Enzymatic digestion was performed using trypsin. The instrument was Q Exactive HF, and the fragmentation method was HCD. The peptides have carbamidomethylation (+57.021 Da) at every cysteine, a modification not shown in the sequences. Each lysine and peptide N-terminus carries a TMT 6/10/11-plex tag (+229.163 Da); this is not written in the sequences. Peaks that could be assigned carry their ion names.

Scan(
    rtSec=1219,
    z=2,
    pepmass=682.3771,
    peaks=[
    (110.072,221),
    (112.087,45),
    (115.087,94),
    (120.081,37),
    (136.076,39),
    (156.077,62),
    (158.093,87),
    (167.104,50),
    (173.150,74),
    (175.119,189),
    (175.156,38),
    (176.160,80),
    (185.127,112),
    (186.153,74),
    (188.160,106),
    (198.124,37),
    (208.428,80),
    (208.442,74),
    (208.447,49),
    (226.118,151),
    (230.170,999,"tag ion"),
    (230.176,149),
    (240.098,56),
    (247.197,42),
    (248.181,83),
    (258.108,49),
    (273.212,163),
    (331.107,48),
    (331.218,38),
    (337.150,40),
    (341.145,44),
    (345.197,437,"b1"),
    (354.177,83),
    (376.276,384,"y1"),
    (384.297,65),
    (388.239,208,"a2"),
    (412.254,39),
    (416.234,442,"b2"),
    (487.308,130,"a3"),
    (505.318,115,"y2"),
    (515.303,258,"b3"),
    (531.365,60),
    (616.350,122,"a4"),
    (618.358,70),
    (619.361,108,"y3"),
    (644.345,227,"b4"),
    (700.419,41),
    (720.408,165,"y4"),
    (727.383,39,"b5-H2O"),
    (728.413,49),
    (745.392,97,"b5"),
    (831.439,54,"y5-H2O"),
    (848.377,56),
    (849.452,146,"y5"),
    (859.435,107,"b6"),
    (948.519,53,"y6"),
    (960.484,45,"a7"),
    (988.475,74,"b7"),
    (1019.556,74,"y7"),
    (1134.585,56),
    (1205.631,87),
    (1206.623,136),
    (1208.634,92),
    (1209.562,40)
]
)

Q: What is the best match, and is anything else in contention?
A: DAVETNEK
Probability correct: 99%
Not ruled out: n/a

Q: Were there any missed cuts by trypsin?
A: No.